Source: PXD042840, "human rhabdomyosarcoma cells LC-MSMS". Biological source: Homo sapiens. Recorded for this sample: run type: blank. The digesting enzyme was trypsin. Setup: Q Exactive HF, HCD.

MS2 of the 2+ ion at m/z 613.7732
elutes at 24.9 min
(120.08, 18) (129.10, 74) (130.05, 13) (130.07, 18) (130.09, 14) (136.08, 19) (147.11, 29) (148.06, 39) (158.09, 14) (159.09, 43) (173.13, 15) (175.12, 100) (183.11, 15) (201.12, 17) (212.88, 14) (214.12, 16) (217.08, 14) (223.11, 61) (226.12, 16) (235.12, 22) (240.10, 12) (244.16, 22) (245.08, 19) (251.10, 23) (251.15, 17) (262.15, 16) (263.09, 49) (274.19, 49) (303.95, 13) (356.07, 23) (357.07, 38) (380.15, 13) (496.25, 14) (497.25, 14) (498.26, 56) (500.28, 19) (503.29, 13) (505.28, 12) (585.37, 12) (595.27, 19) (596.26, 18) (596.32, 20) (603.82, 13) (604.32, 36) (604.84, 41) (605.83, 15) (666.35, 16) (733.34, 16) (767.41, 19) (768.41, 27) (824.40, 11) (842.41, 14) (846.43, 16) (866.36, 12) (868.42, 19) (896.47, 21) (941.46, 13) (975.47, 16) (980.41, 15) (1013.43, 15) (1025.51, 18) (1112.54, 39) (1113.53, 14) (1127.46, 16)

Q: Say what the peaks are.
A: 148.06 y1, 263.09 y2, 1013.43 y8, 1127.46 y9, 214.12 b2, 505.28 b4, 130.05 y1-H2O, 245.08 y2-H2O, 136.08 immonium Y, 159.09 immonium W

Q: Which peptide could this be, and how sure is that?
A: VNKYGDTWDE [99%]

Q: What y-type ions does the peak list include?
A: y1, y2, y8 and y9.

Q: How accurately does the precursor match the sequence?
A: Theoretical m/z = 613.7698, thus error = +5.5 ppm.

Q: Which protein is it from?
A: OCIA domain-containing protein 1 (OCIAD1, Q9NX40), residues 236 to 245.